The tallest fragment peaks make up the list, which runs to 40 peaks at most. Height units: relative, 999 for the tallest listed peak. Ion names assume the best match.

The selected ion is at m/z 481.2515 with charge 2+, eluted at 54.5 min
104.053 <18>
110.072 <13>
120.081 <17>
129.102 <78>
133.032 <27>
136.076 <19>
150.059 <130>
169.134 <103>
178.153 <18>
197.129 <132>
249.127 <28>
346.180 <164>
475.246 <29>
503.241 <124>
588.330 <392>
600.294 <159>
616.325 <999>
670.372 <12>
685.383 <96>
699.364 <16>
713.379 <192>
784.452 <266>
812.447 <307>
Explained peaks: 150.059 (y1 +M) | 249.127 (y2 +V) | 346.180 (y3 +P) | 503.241 (b5) | 616.325 (b6 +I) | 713.379 (b7 +P) | 812.447 (b8 +V) | 475.246 (a5) | 588.330 (a6) | 685.383 (a7) | 784.452 (a8) | 169.134 (int. PV-CO) | 197.129 (int. PV) | 104.053 (imm. M)
First choice: SRMGAIPVM (98%)
Theoretical neutral mass: 960.4885 Da
Precursor error: -0.0 ppm
Matched intensity: 89%
Bond coverage: 4 of 8
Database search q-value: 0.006
Species: Homo sapiens

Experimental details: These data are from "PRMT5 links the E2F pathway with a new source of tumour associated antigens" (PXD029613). The origin of the sample is Homo sapiens. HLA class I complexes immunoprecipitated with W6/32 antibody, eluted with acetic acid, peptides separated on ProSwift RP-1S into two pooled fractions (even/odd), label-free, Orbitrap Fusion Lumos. No protease step here; the peptides were measured undigested. Which instrument? Orbitrap Fusion Lumos.